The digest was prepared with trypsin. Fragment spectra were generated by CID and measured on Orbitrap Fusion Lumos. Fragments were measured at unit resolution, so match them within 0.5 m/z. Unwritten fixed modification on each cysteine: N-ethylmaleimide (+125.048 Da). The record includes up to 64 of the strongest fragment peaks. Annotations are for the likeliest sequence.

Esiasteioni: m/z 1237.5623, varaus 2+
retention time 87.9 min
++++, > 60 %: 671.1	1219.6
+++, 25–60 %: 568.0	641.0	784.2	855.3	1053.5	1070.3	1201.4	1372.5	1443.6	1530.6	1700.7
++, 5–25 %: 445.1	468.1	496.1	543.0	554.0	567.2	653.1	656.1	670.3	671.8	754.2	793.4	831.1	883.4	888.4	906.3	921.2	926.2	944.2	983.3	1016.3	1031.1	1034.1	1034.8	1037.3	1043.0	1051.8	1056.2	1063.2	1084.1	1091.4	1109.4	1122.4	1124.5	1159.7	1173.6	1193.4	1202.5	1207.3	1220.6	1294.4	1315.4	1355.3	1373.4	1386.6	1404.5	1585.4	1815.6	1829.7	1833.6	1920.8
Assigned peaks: 641.0 y5, 754.2 y6, 855.3 y7, 983.3 y8, 1070.3 y9, 1201.4 y10, 1315.4 y11, 1372.5 y12, 1443.6 y13, 1530.6 y14, 1700.7 y16, 1829.7 y17, 1016.3 y19(2+), 1051.8 y20(2+), 831.1 b8, 944.2 b9, 1404.5 b14, 1833.6 b18, 1920.8 b19, 906.3 y17-18(2+), 1043.0 y20-18(2+), 496.1 b5-18, 926.2 b9-18, 1815.6 b18-18, 1202.5 y10 M+1, 1373.4 y12 M+1
Call: EIEAAMEGLSAGNMSQTLSYESR
Confidence: 99%
Formula: C101H164N28O40S2; Monoisotopic mass: 2473.1101 Da; Mass error: -0.0 ppm; Matched intensity: 43%; Measured neutral mass: 2473.110 Da